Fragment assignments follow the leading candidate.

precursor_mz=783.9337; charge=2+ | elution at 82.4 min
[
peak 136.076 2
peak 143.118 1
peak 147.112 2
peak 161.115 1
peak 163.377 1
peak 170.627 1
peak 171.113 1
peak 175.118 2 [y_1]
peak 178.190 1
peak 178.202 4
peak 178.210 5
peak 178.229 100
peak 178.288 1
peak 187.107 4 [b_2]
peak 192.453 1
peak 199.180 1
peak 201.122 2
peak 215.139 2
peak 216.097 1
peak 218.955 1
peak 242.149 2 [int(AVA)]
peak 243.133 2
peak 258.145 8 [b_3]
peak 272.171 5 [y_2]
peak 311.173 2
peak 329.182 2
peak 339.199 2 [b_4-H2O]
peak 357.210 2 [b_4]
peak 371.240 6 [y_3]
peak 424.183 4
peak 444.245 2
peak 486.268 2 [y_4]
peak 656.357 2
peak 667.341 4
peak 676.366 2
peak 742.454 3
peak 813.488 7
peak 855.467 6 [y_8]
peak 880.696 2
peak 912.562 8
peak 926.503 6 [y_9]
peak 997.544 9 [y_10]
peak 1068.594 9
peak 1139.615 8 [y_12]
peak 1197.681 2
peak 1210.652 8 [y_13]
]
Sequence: SVAVAAAAAAQGLDVPR
Match confidence: 0.99
PTMs: none
Elemental formula: C67H115N21O22
Precursor error: +0.2 ppm
Explained intensity: 28%
Backbone bonds with an ion: 11 of 16
Cleavage: one end was not made by the enzyme
Residues whose order the peaks leave open: S1-V2, A10-L13

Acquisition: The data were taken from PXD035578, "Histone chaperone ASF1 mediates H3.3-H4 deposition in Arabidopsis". Sampled organism(s): Arabidopsis thaliana. Sample details: strain: Col-0; method: IP-MS, 140 min gradient, Orbitrap. The peptides come from proteins digested with trypsin. The method of fragmentation was HCD.